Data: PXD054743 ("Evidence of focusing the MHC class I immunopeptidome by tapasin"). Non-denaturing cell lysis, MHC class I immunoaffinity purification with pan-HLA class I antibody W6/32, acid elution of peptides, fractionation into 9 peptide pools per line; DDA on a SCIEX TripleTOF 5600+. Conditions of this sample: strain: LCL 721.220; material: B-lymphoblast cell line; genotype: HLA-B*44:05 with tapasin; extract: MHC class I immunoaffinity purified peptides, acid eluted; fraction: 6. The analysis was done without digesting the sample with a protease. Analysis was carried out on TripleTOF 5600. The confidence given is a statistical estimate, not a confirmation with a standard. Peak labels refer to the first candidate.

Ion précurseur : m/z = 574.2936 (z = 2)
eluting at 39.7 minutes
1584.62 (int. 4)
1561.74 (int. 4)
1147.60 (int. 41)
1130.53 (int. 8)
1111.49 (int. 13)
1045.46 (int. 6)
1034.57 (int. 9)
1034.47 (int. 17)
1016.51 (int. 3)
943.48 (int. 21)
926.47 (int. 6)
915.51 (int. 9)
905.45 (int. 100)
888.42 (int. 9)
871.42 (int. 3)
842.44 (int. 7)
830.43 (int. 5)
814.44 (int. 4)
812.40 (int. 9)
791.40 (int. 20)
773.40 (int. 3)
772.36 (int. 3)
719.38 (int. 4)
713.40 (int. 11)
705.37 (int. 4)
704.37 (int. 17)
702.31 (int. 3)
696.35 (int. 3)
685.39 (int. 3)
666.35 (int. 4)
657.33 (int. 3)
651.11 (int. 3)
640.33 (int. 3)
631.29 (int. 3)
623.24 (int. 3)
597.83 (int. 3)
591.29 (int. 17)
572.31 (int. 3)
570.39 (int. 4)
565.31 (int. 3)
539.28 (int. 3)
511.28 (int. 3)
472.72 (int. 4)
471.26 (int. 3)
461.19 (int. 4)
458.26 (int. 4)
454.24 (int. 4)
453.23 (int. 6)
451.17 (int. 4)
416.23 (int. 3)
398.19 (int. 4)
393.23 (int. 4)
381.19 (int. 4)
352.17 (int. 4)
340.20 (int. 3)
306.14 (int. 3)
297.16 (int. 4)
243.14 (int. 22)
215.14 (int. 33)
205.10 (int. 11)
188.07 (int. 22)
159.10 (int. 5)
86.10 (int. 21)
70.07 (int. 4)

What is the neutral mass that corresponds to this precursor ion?
Neutral mass: 1146.573 Da; formula: (m/z − 1.00728) × 2.

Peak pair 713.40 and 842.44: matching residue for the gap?
That is a gap of 129.04, so it matches glutamate (E) (residue mass 129.04).

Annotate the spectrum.
205.10 = y1 +W | 306.14 = y2 +T | 591.29 = y4 +RE | 704.37 = y5 +L | 791.40 = y6 +S | 905.45 = y7 +N | 453.23 = y7^2+ | 1034.47 = y8 +E | 243.14 = b2 +LE | 713.40 = b6 | 842.44 = b7 +E | 943.48 = b8 +T | 773.40 = y6-H2O | 888.42 = y7-NH3 | 539.28 = b5-H2O | 696.35 = b6-NH3 | 926.47 = b8-NH3 | 215.14 = a2 | 685.39 = a6 | 814.44 = a7

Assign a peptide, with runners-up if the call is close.
LENSLRETW
Confidence: very strong, 99%

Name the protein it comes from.
Ribosomal biogenesis protein LAS1L (LAS1L, Q9Y4W2), residues 189 to 197.